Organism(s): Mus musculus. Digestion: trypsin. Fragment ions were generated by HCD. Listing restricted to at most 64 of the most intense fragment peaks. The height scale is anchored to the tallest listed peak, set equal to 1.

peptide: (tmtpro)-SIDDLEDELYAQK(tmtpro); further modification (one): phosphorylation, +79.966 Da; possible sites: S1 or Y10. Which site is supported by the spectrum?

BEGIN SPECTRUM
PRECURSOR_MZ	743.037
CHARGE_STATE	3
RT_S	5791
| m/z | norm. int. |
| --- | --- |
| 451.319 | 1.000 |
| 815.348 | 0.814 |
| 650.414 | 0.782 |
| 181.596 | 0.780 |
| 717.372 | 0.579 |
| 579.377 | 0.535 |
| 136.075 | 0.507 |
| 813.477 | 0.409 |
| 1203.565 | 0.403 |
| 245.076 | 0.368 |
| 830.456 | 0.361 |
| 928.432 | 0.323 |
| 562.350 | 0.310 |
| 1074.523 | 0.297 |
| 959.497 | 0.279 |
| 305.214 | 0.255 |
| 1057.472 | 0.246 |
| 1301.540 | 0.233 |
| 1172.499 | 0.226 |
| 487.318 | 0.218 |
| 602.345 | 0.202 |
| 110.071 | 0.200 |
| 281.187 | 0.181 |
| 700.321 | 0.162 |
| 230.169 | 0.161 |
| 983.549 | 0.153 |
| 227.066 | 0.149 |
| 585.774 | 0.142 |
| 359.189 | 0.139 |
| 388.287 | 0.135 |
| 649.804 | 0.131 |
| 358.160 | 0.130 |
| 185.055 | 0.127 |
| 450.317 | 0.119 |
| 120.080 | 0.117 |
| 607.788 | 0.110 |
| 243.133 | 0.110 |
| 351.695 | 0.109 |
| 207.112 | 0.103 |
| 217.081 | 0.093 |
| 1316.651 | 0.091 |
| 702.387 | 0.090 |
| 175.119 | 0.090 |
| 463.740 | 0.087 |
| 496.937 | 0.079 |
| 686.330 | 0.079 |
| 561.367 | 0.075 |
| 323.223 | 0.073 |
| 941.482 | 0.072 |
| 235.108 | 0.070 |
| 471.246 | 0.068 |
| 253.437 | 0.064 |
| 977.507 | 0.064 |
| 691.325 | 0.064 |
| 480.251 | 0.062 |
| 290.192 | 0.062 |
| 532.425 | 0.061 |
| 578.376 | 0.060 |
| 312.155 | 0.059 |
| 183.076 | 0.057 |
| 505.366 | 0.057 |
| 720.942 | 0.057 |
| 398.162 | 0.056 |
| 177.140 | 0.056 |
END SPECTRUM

The modification is assigned to S1: (tmtpro)-S(ph)IDDLEDELYAQK(tmtpro). Evidence: y4 at 813.477, b4 at 815.348 and b5 at 928.432. Fits S1. Does not fit Y10.

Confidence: high
Ions assigned: {"451.32": "y1", "815.35": "b4", "650.41": "y3", "717.37": "b4-H3PO4", "579.38": "y2", "136.08": "immonium Y", "813.48": "y4", "1203.57": "b8-H3PO4", "245.08": "int(ED)", "830.46": "b5-H3PO4", "928.43": "b5", "562.35": "y2-NH3", "1074.52": "b7-H3PO4", "959.50": "b6-H3PO4", "305.21": "whole tag", "1057.47": "b6", "1301.54": "b8", "1172.50": "b7", "487.32": "b2-H3PO4", "602.35": "b3-H3PO4", "700.32": "b3", "227.07": "int(ED-H2O)", "358.16": "int(DLE)", "243.13": "int(LE)", "207.11": "int(YA-CO)", "217.08": "int(ED-CO)", "1316.65": "b9-H3PO4", "561.37": "y2-H2O", "235.11": "int(YA)", "290.19": "y2++"}